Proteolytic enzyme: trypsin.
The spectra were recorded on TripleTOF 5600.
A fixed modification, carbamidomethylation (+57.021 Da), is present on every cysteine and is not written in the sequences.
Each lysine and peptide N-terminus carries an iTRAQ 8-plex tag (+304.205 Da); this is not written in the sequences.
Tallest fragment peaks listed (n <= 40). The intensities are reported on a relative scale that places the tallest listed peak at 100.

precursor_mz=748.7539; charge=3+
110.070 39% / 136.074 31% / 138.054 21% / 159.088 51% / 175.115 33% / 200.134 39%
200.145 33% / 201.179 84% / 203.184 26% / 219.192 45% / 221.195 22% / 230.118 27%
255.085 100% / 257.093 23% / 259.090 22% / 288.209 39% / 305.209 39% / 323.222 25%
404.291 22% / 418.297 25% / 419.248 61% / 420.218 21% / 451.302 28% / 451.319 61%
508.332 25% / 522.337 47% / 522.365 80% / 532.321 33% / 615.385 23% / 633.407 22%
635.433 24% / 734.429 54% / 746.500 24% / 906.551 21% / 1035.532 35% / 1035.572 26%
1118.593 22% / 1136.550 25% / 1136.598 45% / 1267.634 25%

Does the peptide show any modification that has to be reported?
No modification to report.

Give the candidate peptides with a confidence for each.
  NLTTWDTMITQLAK (99%)

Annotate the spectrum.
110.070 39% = none / 136.074 31% = none / 138.054 21% = none / 159.088 51% = none / 175.115 33% = none / 200.134 39% = none
200.145 33% = none / 201.179 84% = none / 203.184 26% = none / 219.192 45% = none / 221.195 22% = none / 230.118 27% = none
255.085 100% = none / 257.093 23% = none / 259.090 22% = none / 288.209 39% = none / 305.209 39% = tag ion / 323.222 25% = none
404.291 22% = none / 418.297 25% = none / 419.248 61% = b1 / 420.218 21% = none / 451.302 28% = none / 451.319 61% = y1
508.332 25% = none / 522.337 47% = none / 522.365 80% = y2 / 532.321 33% = none / 615.385 23% = b3-H2O / 633.407 22% = none
635.433 24% = y3 / 734.429 54% = b4 / 746.500 24% = none / 906.551 21% = none / 1035.532 35% = b6 / 1035.572 26% = none
1118.593 22% = b7-H2O / 1136.550 25% = none / 1136.598 45% = b7 / 1267.634 25% = b8

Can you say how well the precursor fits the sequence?
From the calculated m/z, 748.7554, an error of -2.1 ppm follows.

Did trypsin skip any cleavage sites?
No.

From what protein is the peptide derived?
DYW domain-containing protein (Ahy_B03g068807, A0A445AAW1), residues 746 to 759 (not unique: other genes encoding it, 1).